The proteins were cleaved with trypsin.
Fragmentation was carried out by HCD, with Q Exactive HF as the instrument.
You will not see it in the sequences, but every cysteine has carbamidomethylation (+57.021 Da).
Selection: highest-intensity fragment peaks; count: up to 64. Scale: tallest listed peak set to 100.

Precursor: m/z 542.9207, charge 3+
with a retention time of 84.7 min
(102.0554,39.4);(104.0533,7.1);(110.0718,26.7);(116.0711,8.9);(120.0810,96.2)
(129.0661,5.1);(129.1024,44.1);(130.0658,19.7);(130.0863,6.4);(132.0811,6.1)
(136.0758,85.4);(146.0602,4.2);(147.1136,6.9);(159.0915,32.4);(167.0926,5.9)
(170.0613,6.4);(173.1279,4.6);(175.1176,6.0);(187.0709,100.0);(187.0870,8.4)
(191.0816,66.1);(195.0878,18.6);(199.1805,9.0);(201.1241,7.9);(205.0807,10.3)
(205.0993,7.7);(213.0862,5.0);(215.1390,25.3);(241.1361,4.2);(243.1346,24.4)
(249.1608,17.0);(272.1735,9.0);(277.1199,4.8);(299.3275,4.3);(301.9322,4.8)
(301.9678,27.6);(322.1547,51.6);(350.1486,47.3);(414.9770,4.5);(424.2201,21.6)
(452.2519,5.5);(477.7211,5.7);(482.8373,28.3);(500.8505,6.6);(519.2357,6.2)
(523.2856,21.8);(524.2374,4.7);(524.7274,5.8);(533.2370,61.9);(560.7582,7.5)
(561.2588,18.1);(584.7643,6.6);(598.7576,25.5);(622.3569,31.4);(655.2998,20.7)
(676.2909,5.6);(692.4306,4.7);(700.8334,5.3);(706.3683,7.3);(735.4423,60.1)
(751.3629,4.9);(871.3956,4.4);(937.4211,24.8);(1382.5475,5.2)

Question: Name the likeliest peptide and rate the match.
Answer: GHGTWHFNQMLLEG
Estimated confidence: 99%

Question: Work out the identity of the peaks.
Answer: 102.0554 immonium E; 104.0533 immonium M; 110.0718 immonium H; 120.0810 immonium F; 159.0915 immonium W; 167.0926 a2; 187.0709 y2-18; 195.0878 b2; 205.0807 y2; 524.7274 b9-17(2+); 533.2370 b9(2+); 598.7576 b10(2+); 655.2998 b11(2+); 676.2909 b6

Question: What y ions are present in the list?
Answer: y2.

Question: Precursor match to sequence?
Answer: Calculated m/z 542.9209 implies an error of -0.4 ppm.